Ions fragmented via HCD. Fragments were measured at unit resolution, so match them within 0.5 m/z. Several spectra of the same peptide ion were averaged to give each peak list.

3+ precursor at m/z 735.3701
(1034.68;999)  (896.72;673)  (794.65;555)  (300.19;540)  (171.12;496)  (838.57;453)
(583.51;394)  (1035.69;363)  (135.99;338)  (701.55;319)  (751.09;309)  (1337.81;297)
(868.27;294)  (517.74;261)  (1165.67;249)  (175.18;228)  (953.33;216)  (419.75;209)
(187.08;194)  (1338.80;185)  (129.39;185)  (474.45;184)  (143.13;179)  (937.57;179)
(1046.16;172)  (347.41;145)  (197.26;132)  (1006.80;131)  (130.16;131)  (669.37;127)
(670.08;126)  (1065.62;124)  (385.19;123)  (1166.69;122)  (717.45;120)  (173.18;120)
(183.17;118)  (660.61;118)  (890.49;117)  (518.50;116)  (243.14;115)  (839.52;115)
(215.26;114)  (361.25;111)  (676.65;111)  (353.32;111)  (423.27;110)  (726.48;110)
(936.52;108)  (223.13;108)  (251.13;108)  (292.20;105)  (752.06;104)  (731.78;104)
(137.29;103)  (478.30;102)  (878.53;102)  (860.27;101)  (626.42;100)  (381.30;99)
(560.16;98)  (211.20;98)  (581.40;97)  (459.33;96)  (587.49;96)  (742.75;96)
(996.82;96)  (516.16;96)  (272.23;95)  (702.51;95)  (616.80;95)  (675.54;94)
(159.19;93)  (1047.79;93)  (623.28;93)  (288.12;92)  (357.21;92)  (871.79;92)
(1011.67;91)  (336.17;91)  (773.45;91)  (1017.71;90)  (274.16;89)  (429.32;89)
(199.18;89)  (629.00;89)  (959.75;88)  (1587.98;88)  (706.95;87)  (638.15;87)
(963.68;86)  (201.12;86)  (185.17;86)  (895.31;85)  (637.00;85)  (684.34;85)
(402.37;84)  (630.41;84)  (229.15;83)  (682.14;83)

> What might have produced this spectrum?
* LGELGFSYGDMPVHNLLWR [almost certain]

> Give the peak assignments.
135.99 [immonium Y], 143.13 [a2], 159.19 [immonium W], 171.12 [b2], 175.18 [y1], 272.23 [a3], 300.19 [b3], 361.25 [y2], 474.45 [y3], 583.51 [y9(2+)], 587.49 [y4], 669.37 [y11(2+)], 701.55 [y5], 702.51 [y5 13C], 751.09 [y12(2+)], 794.65 [y13(2+)], 838.57 [y6], 839.52 [y6 13C], 868.27 [y14(2+)], 896.72 [y15(2+)], 937.57 [y7], 953.33 [y16(2+)], 1017.71 [y17(2+)], 1034.68 [y8], 1035.69 [y8 13C], 1046.16 [y18(2+)], 1165.67 [y9], 1166.69 [y9 13C], 1337.81 [y11], 1338.80 [y11 13C], 1587.98 [y13]

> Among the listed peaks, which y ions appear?
y1, y2, y3, y4, y5, y6, y7, y8, y9, y11, y12, y13, y14, y15, y16, y17 and y18.

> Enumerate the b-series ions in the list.
b2 and b3.

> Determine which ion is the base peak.
m/z 1034.68 = y8; the last 8 residues (PVHNLLWR), charge 1+.

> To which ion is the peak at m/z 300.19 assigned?
That's b3 at m/z 300.19, in other words the first 3 residues (LGE), charge 1+.